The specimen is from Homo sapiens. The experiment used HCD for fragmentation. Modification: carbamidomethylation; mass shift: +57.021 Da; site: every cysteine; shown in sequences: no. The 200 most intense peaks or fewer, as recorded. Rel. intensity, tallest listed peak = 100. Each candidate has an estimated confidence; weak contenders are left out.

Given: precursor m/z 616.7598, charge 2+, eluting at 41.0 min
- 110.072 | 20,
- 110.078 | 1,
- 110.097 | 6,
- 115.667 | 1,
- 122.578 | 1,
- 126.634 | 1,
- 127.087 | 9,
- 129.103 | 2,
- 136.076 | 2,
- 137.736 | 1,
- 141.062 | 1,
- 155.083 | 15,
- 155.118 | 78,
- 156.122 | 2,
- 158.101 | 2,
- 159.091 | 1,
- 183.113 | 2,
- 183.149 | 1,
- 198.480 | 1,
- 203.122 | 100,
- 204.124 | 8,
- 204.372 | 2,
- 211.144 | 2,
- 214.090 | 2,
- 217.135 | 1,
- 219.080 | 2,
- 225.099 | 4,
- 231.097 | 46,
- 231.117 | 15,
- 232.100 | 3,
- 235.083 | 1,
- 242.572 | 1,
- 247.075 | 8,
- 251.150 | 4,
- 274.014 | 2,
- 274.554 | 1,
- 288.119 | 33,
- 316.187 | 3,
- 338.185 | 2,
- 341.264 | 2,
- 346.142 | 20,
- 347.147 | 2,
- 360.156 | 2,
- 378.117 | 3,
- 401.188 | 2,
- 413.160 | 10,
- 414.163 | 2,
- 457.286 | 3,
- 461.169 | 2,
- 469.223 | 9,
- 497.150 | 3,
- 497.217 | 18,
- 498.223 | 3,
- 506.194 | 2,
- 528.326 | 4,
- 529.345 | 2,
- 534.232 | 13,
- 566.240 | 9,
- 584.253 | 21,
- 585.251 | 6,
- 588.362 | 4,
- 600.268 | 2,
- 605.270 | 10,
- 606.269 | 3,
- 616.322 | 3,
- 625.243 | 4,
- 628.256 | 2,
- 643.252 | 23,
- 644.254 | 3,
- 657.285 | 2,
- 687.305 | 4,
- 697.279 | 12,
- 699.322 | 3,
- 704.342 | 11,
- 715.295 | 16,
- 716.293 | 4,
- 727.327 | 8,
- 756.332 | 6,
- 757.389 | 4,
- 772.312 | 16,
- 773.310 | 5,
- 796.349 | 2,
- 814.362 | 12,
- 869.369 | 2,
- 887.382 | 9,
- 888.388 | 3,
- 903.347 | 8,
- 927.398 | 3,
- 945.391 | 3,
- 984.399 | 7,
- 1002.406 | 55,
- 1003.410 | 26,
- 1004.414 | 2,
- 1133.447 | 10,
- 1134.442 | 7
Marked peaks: 110.072 [imm H] | 127.087 [internal-GP-CO] | 155.083 [internal-GP] | 203.122 [a2] | 204.124 [a2 iso1] | 219.080 [internal-SM] | 225.099 [internal-HS] | 231.097 [y2] | 231.117 [b2] | 232.100 [y2 iso1] | 247.075 [internal-MD] | 251.150 [internal-LH] | 288.119 [y3] | 338.185 [internal-LHS] | 346.142 [b3] | 347.147 [b3 iso1] | 378.117 [internal-MDM] | 413.160 [internal-HSMG] | 414.163 [internal-HSMG iso1] | 469.223 [internal-MLHS] | 497.217 [internal-DMLH] | 498.223 [internal-DMLH iso1] | 506.194 [y5] | 625.243 [y6-H2O] | 643.252 [y6] | 644.254 [y6 iso1] | 727.327 [b6] | 756.332 [y7] | 796.349 [b7-H2O] | 814.362 [b7] | 869.369 [y8-H2O] | 887.382 [y8] | 888.388 [y8 iso1] | 927.398 [b8-H2O] | 945.391 [b8] | 984.399 [b9-H2O] | 1002.406 [b9] | 1003.410 [b9 iso1] | 1004.414 [b9 iso2] | 1133.447 [y10] | 1134.442 [y10 iso1]
Putative peptide: VMDMLHSMGPD, very high, 99%
PTMs: none | Molecular formula: C50H81N13O17S3 | From protein: Pyridoxal kinase (PDXK, O00764) | Location: 171-181 | Neutral mass: 1231.505 Da | Order not shown by the fragments: P10-D11